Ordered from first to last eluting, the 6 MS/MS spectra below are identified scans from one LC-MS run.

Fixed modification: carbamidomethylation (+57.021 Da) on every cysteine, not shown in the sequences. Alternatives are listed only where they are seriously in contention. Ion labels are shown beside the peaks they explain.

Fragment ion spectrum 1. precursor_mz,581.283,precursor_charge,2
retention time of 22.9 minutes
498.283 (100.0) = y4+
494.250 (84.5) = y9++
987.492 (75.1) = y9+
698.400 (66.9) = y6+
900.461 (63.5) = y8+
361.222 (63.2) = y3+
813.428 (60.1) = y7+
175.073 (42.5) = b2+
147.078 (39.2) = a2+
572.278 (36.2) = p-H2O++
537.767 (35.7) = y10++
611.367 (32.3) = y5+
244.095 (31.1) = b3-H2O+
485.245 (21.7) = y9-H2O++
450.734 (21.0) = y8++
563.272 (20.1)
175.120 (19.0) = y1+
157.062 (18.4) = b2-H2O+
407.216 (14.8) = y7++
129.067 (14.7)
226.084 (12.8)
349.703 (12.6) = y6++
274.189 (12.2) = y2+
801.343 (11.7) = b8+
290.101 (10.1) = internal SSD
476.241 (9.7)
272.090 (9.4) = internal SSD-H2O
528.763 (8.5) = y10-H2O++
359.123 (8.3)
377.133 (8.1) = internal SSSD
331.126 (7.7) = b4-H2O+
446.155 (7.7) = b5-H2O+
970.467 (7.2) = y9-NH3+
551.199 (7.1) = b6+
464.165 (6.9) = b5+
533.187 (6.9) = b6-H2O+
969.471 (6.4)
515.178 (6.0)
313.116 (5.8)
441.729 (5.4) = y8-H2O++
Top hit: SSSSDSIHSVR
ID confidence: secure
Close rivals: none close

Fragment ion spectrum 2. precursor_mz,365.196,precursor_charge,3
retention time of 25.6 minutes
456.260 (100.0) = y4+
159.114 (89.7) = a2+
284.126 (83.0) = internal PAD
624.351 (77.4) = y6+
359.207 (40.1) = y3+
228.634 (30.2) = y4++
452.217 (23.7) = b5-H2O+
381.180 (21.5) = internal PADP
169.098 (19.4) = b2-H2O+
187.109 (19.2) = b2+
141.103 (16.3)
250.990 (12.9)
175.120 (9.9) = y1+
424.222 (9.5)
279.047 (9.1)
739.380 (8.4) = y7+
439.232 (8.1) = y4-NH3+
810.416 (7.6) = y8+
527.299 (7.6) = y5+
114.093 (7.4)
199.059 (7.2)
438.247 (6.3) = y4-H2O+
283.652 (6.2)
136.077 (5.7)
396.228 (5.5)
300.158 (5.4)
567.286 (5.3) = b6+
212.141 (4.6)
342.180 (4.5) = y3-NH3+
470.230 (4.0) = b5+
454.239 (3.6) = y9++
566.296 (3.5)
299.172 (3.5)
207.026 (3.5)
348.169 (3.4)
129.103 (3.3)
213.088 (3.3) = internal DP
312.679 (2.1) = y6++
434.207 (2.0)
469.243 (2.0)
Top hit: SVPADPAPPSR
ID confidence: secure
Close rivals: none close

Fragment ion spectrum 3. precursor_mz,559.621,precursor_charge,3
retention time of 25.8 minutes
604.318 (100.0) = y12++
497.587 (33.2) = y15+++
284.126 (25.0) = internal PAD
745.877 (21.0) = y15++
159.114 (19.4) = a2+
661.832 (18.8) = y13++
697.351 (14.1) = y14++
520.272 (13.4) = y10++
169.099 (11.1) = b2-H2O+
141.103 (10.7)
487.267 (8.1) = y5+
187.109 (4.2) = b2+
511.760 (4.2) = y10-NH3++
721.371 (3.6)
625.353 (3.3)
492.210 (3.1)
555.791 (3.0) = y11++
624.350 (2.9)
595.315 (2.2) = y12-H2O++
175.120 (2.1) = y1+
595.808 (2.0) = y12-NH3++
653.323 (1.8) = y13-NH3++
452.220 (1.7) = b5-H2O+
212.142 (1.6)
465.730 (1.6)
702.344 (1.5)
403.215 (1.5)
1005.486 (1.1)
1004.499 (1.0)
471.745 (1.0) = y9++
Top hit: SVPADPAPPSRDGPASR
ID confidence: secure
Close rivals: none close

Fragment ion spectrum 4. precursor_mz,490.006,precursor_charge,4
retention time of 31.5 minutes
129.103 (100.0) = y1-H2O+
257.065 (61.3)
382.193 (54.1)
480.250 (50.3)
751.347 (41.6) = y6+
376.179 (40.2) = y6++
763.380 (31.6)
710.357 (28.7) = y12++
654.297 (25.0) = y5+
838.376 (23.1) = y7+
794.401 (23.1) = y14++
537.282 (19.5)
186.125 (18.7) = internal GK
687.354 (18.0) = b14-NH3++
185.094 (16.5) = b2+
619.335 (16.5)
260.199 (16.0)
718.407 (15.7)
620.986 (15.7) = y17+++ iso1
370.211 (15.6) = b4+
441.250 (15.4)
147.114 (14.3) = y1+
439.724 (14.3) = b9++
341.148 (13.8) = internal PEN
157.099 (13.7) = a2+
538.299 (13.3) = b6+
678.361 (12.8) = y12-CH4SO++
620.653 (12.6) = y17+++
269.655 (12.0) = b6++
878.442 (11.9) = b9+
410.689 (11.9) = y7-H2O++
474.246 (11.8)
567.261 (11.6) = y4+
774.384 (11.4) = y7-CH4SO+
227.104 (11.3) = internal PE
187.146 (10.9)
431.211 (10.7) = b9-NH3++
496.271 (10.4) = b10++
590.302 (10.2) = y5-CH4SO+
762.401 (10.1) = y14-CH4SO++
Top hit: PSGKPAPENLKSPSWM[Oxidation]SK
ID confidence: secure
Close rivals: none close

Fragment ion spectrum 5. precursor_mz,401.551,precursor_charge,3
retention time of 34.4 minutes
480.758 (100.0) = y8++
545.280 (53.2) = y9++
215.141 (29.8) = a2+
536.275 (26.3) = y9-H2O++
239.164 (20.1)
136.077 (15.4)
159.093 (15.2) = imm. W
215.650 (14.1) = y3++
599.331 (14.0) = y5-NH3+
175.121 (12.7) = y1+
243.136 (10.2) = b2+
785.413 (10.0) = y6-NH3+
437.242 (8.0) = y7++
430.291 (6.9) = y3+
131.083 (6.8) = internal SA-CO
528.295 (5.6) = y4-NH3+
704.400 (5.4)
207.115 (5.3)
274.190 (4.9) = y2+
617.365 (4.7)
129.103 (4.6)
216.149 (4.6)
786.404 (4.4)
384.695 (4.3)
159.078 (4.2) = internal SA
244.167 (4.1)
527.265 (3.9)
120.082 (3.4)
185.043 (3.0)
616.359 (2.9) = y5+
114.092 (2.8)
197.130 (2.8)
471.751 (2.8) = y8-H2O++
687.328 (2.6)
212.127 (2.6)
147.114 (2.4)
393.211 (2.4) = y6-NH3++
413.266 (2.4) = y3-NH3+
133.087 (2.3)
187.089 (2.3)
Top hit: LESAWADRVR
ID confidence: secure
Close rivals: none close

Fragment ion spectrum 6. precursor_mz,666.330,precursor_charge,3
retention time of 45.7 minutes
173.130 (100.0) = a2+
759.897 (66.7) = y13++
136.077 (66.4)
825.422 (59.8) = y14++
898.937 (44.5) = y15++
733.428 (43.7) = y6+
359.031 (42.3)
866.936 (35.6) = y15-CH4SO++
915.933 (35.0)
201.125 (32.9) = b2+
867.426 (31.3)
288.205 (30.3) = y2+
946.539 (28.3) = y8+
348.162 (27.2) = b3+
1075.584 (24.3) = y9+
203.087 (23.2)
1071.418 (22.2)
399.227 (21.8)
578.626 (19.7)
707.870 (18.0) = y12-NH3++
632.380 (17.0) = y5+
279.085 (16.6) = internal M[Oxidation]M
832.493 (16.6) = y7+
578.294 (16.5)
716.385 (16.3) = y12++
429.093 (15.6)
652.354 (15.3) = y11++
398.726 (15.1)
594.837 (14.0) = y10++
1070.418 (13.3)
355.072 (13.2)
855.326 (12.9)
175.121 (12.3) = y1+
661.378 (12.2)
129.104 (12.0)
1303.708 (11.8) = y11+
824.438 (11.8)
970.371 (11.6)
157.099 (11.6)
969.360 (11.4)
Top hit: SIM[Oxidation]MSQDLENVTSKEIR
ID confidence: secure
Close rivals: none close

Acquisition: This one is from Homo sapiens. The proteins underwent trypsin digestion. Which fragmentation method? HCD.